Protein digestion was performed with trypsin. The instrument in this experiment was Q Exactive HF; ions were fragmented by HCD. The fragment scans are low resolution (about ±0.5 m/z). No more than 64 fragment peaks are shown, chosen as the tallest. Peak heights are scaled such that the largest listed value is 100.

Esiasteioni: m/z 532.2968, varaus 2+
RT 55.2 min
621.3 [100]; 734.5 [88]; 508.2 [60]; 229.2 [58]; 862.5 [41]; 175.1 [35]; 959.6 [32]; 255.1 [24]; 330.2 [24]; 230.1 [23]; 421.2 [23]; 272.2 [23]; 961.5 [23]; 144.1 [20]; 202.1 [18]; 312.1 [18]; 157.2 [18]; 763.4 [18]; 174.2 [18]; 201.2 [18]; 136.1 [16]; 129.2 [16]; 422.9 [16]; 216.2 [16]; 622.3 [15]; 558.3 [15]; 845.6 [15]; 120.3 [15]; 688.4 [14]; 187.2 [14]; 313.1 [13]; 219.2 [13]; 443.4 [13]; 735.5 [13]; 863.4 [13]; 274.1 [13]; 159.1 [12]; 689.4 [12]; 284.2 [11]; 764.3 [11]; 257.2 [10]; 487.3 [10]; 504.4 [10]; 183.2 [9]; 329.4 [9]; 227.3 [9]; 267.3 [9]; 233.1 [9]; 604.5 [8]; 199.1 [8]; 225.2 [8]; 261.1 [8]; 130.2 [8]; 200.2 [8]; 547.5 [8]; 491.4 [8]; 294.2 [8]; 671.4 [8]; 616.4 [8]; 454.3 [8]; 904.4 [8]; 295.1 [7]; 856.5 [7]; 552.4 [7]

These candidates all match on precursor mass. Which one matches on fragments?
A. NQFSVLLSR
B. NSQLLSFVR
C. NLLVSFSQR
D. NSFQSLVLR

The peptide is NSQLLSFVR (B). Matched b and y ions by option: 3 for A, 11 for B, 2 for C and 4 for D.

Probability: 99%
Fragment matches:
175.1	y1
202.1	b2
257.2	y2-NH3
274.1	y2
312.1	b3-H2O
330.2	b3
421.2	y3
443.4	b4
508.2	y4
621.3	y5
622.3	y5 isotope
734.5	y6
735.5	y6 isotope
862.5	y7
863.4	y7 isotope